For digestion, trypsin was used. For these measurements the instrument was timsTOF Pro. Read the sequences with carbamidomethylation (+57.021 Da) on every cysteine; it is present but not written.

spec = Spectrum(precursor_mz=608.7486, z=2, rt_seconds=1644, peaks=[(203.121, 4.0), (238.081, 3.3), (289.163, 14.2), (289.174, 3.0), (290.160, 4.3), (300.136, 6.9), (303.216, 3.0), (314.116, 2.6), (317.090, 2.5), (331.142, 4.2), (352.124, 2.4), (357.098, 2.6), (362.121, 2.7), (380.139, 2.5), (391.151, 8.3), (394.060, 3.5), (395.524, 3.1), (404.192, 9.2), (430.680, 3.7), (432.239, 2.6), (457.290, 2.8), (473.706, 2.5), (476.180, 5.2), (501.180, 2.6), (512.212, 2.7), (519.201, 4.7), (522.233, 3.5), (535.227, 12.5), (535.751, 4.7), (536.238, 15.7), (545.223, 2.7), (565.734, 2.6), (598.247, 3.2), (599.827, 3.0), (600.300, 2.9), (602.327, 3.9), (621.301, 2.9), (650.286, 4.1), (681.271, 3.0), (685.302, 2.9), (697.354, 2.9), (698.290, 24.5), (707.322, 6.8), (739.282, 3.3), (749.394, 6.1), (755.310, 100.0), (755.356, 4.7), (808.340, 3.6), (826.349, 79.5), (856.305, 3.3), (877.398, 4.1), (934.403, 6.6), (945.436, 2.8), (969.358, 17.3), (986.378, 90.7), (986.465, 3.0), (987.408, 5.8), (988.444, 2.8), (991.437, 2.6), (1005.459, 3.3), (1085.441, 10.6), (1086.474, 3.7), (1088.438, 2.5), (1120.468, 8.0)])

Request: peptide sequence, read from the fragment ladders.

Taking the precursor at m/z 608.7486 with its charge of 2+, we get a neutral mass of 1215.483 Da.

y ladder from the C-terminus, baseline water + proton = 19.018:
y? 289.163: +270.145 = a gap that fits N + R (order open)
y? 404.192: +115.029 = D
y? 535.227: +131.035 = M
y? 698.290: +163.063 = Y
y? 755.310: +57.020 = G
y? 826.349: +71.039 = A
y? 986.378: +160.029 = C(+57.02)
y? 1085.441: +99.063 = V
Final y -> MH+: 131.05 = M

b series (read from the N-terminus; start 1.007, a proton):
b? 391.151: +390.144 = a gap (residues unknown)
b? 519.201: +128.050 = a gap that fits Q, or A + G (order open)

Together the steps give MVCAGYMD{270.145}, with each open stretch written as its mass.

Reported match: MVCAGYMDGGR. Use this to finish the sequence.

Gap 270.145 -> GGR (270.144)
The peptide's calculated mass is 1215.483 Da.

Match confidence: firm, 99%
Identified fragments: [(289.163, "y3"), (404.192, "y4"), (535.227, "y5"), (698.290, "y6"), (755.310, "y7"), (826.349, "y8"), (986.378, "y9"), (1085.441, "y10"), (391.151, "b3"), (519.201, "b5"), (681.271, "y6-NH3"), (808.340, "y8-H2O"), (969.358, "y9-NH3"), (203.121, "a2"), (331.142, "internal VCA")]